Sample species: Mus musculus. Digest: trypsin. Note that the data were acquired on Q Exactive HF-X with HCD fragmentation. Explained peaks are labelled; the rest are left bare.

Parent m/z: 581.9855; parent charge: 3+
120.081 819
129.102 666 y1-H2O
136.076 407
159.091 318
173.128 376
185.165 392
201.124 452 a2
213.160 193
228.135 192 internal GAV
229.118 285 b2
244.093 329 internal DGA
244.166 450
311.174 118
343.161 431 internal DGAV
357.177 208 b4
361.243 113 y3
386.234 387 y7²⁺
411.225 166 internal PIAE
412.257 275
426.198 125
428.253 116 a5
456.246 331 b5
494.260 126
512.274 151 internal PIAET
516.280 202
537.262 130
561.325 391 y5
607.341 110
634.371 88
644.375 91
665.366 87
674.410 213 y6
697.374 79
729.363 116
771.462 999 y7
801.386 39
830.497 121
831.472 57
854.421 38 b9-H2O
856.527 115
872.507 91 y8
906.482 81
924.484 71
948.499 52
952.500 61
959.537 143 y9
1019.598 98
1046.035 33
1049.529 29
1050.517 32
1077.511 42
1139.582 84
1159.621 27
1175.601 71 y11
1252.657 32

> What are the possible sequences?
IDGAVISESTPIAETIK, high

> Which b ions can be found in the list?
b2, b4 and b5.

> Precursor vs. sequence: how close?
Calculated m/z: 581.9840; error: +2.6 ppm.

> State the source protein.
Lamina-associated polypeptide 2, isoforms beta/delta/epsilon/gamma (Tmpo, Q61029), residues 269 to 285.